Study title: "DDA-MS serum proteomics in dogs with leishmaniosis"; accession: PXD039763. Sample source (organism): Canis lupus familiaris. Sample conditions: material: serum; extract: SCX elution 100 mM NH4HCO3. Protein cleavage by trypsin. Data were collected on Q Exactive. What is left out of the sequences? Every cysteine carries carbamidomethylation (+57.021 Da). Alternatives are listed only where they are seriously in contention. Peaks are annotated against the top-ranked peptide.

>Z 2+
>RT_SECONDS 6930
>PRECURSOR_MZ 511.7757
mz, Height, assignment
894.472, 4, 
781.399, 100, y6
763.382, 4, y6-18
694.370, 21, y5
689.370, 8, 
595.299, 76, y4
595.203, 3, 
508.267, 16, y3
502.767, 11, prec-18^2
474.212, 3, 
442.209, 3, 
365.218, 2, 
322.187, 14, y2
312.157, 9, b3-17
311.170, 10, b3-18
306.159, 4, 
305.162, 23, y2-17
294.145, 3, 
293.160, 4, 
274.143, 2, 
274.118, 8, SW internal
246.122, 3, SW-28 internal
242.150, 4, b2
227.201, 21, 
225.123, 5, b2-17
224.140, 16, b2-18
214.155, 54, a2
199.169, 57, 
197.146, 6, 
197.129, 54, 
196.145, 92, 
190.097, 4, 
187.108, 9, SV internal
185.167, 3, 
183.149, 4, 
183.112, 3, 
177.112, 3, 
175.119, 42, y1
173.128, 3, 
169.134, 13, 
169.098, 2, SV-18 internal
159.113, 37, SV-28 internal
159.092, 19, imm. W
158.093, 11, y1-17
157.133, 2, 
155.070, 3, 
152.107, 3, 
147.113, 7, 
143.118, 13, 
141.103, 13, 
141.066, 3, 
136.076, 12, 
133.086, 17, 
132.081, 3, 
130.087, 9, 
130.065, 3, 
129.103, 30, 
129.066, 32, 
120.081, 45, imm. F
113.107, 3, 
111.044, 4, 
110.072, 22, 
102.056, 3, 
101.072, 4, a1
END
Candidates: {"QISVSWFR": "very strong, 99%"}
Formula: C48H71N13O12
Theoretical neutral mass: 1021.5345 Da
Precursor error: +2.3 ppm
Explained intensity: 53%
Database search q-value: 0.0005
Measured neutral mass: 1021.537 Da